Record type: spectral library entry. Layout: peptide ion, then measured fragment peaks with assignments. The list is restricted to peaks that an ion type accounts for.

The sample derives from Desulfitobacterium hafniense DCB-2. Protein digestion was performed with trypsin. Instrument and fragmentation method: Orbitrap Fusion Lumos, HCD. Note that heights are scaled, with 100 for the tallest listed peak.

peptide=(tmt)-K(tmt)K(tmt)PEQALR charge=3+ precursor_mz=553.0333
[158.094, 13.6] (y1-NH3)
[175.120, 100.0] (y1)
[230.172, 72.4] (tag ion)
[355.164, 6.2] (internal-PEQ)
[472.851, 12.3] (b2^2)
[487.303, 29.9] (y4)
[547.361, 16.8] (p-NH3^3)
[585.900, 18.4] (b4^2)
[587.433, 13.9] (b1)
[649.930, 33.2] (b5^2)
[685.449, 19.5] (b6^2)
[685.950, 25.7] (b6^2 M+1)
[713.400, 33.1] (y6)
Est. probability: 0.99

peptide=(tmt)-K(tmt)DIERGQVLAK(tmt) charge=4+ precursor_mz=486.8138
[230.172, 63.1] (tag ion)
[351.734, 47.0] (b2^2)
[367.569, 6.5] (b5^3)
[376.279, 47.6] (y1)
[408.277, 9.3] (b3^2)
[429.263, 10.9] (b7^3)
[447.317, 100.0] (y2)
[462.288, 6.3] (b8^3)
[472.799, 17.0] (b4^2)
[499.981, 11.1] (b9^3)
[500.831, 6.5] (y7^2)
[542.336, 14.4] (b5-NH3^2)
[560.402, 59.4] (y3)
[570.847, 24.2] (b6-NH3^2)
[579.361, 39.7] (b6^2)
[621.895, 36.1] (y9^2)
[634.877, 48.5] (b7-NH3^2)
[643.390, 14.7] (b7^2)
[659.471, 15.0] (y4)
[684.411, 15.3] (b8-NH3^2)
[692.926, 15.6] (b8^2)
[702.461, 8.0] (b2)
[749.468, 17.0] (b9^2)
[784.986, 11.0] (b10^2)
[844.551, 10.8] (y6)
Est. probability: 0.99

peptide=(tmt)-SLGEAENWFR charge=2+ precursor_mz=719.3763
[120.082, 16.7] (immonium F)
[159.093, 16.0] (immonium W)
[175.120, 18.9] (y1)
[230.172, 100.0] (tag ion)
[317.205, 11.7] (b1)
[322.190, 5.5] (y2)
[430.290, 5.9] (b2)
[616.356, 15.4] (b4)
[622.316, 6.9] (y4)
[687.388, 5.7] (b5)
[816.438, 11.0] (b6)
[930.481, 17.5] (b7)
[1008.460, 9.6] (y8)
Est. probability: 0.99

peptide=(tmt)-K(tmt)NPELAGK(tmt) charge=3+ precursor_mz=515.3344
[199.109, 7.1] (internal-PE-CO)
[227.104, 10.9] (internal-PE)
[230.172, 100.0] (tag ion)
[294.220, 15.9] (b1^2)
[351.242, 41.9] (b2^2)
[376.279, 16.3] (y1)
[399.769, 7.7] (b3^2)
[433.301, 54.6] (y2)
[464.291, 99.2] (b4^2)
[504.339, 73.9] (y3)
[509.662, 13.7] (p-NH3^3)
[509.994, 17.7] (p-NH3^3 M+1)
[520.834, 25.3] (b5^2)
[556.352, 12.8] (b6^2)
[559.438, 5.5] (a1)
[584.862, 5.9] (b7^2)
[587.433, 16.9] (b1)
[617.424, 59.9] (y4)
[673.482, 6.8] (a2)
[701.477, 25.3] (b2)
[728.456, 6.2] (y5-H2O)
[746.467, 14.7] (y5)
[843.521, 55.2] (y6)
[899.580, 6.8] (a4)
[927.574, 16.8] (b4)
[957.567, 24.3] (y7)
[1040.660, 7.8] (b5)
Est. probability: 0.99